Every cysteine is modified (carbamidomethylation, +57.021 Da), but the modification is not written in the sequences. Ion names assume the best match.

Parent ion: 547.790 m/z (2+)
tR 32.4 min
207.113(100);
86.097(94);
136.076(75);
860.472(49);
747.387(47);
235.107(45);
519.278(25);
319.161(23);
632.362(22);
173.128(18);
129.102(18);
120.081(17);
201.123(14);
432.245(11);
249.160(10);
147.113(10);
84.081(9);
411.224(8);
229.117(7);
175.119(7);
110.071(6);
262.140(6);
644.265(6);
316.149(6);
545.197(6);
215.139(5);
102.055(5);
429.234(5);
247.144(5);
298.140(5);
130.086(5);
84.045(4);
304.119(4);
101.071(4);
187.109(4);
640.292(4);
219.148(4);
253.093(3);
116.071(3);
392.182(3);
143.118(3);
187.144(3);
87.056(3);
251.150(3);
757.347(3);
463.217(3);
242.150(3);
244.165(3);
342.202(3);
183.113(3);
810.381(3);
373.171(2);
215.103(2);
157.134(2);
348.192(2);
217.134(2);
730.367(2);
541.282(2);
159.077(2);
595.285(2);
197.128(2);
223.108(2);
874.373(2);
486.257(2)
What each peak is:
84.081 imm K-NH3
86.097 imm L/I
129.102 y(1)-H2O
130.086 y(1)-NH3
136.076 imm Y
147.113 y(1)
173.128 internal-IS-CO
183.113 internal-IS-H2O
201.123 internal-IS
207.113 a(2)
229.117 internal-LD
235.107 b(2)
262.140 y(2)
298.140 internal-DIS-H2O
316.149 internal-DIS
319.161 y(3)
342.202 internal-LDI
348.192 b(3)
373.171 internal-SIGD
392.182 internal-YLD
429.234 internal-LDIS
432.245 y(4)
463.217 b(4)
519.278 y(5)
632.362 y(6)
730.367 y(7)-NH3
747.387 y(7)
860.472 y(8)
Top hit: AYLDISIGDK
Estimated probability: 99%
Mods: none
Elemental formula: C49H79N11O17
Matched intensity: 80%
Precursor neutral mass: 1093.565 Da
Order taken from the database: A1-Y2

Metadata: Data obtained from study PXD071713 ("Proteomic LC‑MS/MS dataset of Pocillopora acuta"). The biological source of the sample is Pocillopora acuta. Conditions of this sample: material: whole larvae (pool of 10); time: stage 4 settler. The peptides result from digestion with trypsin. Instrument: Q Exactive HF; fragmentation: HCD.